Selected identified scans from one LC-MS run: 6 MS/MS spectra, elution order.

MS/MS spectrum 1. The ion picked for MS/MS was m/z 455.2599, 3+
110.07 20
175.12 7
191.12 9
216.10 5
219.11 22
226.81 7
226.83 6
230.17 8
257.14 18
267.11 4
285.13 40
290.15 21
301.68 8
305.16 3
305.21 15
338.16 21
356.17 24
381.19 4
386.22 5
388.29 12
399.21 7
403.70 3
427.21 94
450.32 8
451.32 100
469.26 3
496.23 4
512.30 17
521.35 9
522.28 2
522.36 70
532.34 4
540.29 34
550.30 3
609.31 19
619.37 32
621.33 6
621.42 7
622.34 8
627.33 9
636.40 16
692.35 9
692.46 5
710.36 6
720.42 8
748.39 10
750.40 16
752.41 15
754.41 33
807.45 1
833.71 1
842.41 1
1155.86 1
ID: HFAALSTNAK(+304.21) (99%)
PTMs: a TMTpro tag on K10 | Error: -0.1 ppm | Intensity explained: 75% | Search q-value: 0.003
Peaks accounted for:
110.07: imm(H)
191.12: internal-FA-28
216.10: internal-TN
219.11: internal-FA
257.14: a2
285.13: b2
290.15: internal-FAA
305.16: b6-18^2+
305.21: whole tag
338.16: b3-18
356.17: b3
399.21: a4
427.21: b4
451.32: y1
512.30: a5
522.28: b5-18
522.36: y2
540.29: b5
609.31: b6-18
619.37: y3-17
627.33: b6
636.40: y3
710.36: b7-18
720.42: y4-17
807.45: y5-17
842.41: b8

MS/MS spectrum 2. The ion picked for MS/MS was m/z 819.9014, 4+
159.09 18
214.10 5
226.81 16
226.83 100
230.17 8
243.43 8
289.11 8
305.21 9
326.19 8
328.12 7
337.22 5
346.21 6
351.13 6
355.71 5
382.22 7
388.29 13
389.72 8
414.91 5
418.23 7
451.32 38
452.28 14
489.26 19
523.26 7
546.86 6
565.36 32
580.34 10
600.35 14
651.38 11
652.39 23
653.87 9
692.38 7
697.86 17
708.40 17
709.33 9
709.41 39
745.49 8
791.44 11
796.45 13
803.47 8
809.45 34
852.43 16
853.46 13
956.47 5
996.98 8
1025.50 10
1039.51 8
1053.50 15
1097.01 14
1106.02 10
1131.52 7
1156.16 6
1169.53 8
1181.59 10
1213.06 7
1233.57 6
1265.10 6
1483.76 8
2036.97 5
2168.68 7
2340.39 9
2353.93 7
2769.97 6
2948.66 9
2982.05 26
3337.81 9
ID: (+304.21)-FQAGTWAN(+0.98)GRPPNGSGSGGSSGSGSGSNK(+304.21) via the M+1 peak (90%)
PTMs: a TMTpro tag on the N-terminus, deamidation on N8 and a TMTpro tag on K29 | Intensity explained: 44%
Peaks accounted for:
159.09: imm(W)
289.11: internal-GSGS
305.21: whole tag
346.21: y4-18^2+
389.72: y5-18^2+
418.23: y6-18^2+
451.32: y1
452.28: b1
565.36: y2
580.34: b2
651.38: b3
652.39: y3
692.38: y4-17
697.86: b10^2+
708.40: b4
709.41: y4
791.44: b5-18
796.45: y5
809.45: b5
853.46: y6
1097.01: y22-17^2+
1131.52: b21-17^2+
1181.59: b8

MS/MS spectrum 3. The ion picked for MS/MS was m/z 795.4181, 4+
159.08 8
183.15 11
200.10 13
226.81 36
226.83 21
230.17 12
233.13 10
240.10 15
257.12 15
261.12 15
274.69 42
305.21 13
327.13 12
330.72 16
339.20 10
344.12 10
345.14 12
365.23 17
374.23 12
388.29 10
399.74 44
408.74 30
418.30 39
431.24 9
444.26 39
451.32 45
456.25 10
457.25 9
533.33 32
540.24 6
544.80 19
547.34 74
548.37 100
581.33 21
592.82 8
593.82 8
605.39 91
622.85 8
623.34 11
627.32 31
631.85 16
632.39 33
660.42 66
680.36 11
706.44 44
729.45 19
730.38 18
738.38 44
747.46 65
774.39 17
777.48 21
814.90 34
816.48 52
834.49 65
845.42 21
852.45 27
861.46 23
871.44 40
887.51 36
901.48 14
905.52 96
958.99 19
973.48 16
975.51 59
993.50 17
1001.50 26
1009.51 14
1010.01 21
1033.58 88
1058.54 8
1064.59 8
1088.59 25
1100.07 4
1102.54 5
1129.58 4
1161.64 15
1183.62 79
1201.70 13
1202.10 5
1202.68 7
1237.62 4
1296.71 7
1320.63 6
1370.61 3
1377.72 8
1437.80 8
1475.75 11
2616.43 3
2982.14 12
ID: (+304.21)-IELSSAQQTDVNLPYITADATGPK(+304.21) + a potassium ion in place of a proton (+37.956 Da) (site open) (90%)
Peaks accounted for:
159.08: internal-SA
200.10: internal-AQ
233.13: internal-PY-28
257.12: internal-QQ
261.12: internal-PY
274.69: y2^2+
305.21: whole tag
327.13: internal-QTD-18
345.14: internal-QTD
418.30: b1
451.32: y1
547.34: b2
548.37: y2
605.39: y3
660.42: b3
706.44: y4
729.45: b4-18
738.38: y11^2+
747.46: b4
777.48: y5
816.48: b5-18
834.49: b5
887.51: b6-18
901.48: y14^2+
905.52: b6
958.99: y15^2+
1001.50: y7
1009.51: y16^2+
1010.01: y16^2+ 13C
1033.58: b7
1102.54: y8
1161.64: b8
1377.72: b10
1475.75: y11

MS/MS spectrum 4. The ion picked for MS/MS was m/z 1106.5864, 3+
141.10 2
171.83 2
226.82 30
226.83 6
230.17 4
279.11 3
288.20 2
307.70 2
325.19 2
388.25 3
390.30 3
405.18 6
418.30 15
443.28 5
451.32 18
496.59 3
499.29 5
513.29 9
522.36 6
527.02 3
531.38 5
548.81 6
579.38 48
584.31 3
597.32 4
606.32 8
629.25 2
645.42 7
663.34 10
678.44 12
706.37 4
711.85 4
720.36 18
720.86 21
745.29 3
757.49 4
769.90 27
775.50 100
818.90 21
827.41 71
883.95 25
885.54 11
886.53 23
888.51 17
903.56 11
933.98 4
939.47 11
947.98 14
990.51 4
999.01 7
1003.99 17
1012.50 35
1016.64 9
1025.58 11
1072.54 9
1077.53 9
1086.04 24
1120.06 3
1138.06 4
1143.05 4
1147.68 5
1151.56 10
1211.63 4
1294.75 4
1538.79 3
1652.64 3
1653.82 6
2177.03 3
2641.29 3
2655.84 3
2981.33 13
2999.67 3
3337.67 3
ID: (+304.21)-IINGGEHADNNVDIQEFMIQPVGAK(+304.21) (99%)
PTMs: a TMTpro tag on the N-terminus and a TMTpro tag on K25 | Error: +0.1 ppm | Intensity explained: 81% | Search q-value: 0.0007
Peaks accounted for:
279.11: internal-FM
325.19: internal-QPV
388.25: y5^2+
390.30: a1
405.18: internal-QEF
418.30: b1
451.32: y1
513.29: b7^2+
522.36: y2
531.38: b2
548.81: b8^2+
579.38: y3
597.32: b9-18^2+
606.32: b9^2+
645.42: b3
663.34: b10^2+
678.44: y4
711.85: b11-17^2+
720.36: b11^2+
720.86: b11^2+ 13C
769.90: b12^2+
775.50: y5
818.90: b13-17^2+
827.41: b13^2+
883.95: b14^2+
886.53: y6-17
888.51: b6
903.56: y6
939.47: b15-17^2+
947.98: b15^2+
1003.99: b16-17^2+
1012.50: b16^2+
1016.64: y7
1025.58: b7
1077.53: b17-17^2+
1086.04: b17^2+
1147.68: y8
1151.56: b18^2+
1211.63: b9
1294.75: y9
1538.79: b12
1653.82: b13

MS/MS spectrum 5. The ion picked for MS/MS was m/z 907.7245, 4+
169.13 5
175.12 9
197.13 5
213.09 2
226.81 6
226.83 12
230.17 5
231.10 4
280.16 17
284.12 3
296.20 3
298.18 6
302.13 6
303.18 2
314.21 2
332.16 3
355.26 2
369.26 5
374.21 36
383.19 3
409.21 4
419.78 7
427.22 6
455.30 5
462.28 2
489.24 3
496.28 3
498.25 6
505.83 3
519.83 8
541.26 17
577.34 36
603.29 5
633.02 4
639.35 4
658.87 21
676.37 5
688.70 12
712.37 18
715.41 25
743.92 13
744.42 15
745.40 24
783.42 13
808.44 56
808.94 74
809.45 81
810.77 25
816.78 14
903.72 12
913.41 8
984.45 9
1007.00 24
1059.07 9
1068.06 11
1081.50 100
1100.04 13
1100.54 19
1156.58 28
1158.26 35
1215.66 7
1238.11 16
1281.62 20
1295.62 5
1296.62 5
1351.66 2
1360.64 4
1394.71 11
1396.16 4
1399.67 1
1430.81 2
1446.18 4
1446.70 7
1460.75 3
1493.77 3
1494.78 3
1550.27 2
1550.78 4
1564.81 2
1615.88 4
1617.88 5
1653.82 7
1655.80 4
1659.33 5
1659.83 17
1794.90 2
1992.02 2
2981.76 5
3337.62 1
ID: (+304.21)-K(+304.21)TAEDYLGEPVTEAVITVPAYFNDAQR with a sodium ion in place of a proton (+21.982 Da) (unlocalised) (90%)
Peaks accounted for:
169.13: internal-PV-28
175.12: y1
197.13: internal-PV
280.16: internal-PVT-18
284.12: internal-GEP
296.20: internal-VIT-18
298.18: internal-PVT
302.13: internal-TAE
303.18: y2
314.21: internal-VIT
332.16: internal-PAY
369.26: b1^2+
374.21: y3
383.19: internal-GEPV
419.78: b2^2+
427.22: internal-EPVT
455.30: b3^2+
489.24: y4
519.83: b4^2+
541.26: y9^2+
577.34: b5^2+
603.29: y5
658.87: b6^2+
715.41: b7^2+
743.92: b8^2+
744.42: b8^2+ 13C
808.44: b9^2+
808.94: b9^2+ 13C
809.45: b9^2+ 13C2
913.41: y7
984.45: y8
1007.00: y18^2+
1068.06: b14^2+
1081.50: y9
1100.04: y20^2+
1100.54: y20^2+ 13C
1156.58: y21^2+
1215.66: b17-18^2+
1238.11: y22^2+
1281.62: y11
1295.62: y23^2+
1394.71: y12
1446.18: y26^2+
1493.77: y13
1494.78: y13 13C
1564.81: y14
1615.88: b9

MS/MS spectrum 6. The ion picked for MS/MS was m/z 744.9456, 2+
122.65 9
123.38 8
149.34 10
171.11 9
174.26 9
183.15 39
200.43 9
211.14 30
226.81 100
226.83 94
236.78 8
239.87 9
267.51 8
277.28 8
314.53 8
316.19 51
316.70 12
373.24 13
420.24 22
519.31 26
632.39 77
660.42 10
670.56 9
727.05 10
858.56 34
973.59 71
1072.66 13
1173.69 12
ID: (+304.21)-DVLLLDVTPLS (99%)
PTMs: a TMTpro tag on the N-terminus | Error: -0.3 ppm | Intensity explained: 52% | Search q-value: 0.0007
Peaks accounted for:
183.15: internal-PL-28
211.14: internal-PL
316.19: y3
420.24: b1
519.31: b2
632.39: b3
858.56: b5
973.59: b6
1072.66: b7
1173.69: b8

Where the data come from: Enzyme used for proteolysis: trypsin. Tandem mass spectra were obtained on Orbitrap Fusion Lumos.